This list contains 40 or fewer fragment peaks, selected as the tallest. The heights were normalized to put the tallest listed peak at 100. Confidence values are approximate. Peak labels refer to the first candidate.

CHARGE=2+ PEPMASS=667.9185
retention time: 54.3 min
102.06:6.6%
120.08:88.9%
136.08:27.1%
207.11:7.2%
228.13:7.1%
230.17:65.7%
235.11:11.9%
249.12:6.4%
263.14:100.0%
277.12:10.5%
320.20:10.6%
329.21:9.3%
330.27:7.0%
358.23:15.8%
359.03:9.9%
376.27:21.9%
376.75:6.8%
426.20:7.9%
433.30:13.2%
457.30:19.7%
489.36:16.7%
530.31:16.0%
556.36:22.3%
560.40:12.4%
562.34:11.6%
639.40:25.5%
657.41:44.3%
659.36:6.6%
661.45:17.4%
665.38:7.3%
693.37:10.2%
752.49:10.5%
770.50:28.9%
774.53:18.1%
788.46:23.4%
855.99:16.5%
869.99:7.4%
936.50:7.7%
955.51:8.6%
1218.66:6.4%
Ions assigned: [(376.27, "y1 +K(tmt)"), (489.36, "y2 +I"), (560.40, "y3 +A"), (661.45, "y4 +T"), (774.53, "y5 +L"), (235.11, "b2 +SF"), (207.11, "a2"), (120.08, "F immonium"), (230.17, "intact tag")]
Candidate: SFLNVLTAIK(tmt)
Confidence in the match: 99%
Calculated monoisotopic mass: 1333.8172 Da
Explained intensity: 34%
Protein match: Large ribosomal subunit protein uL10 (rplJ, A0ABX6NLF8)
Residues: 158-167
Organism: Oceanidesulfovibrio marinus
Observed mass: 1333.822 Da

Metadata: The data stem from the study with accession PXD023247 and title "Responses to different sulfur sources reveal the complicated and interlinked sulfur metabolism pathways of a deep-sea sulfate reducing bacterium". Species of origin: Oceanidesulfovibrio marinus. Enzyme: trypsin. Instrument: Q Exactive Plus; fragmentation: HCD.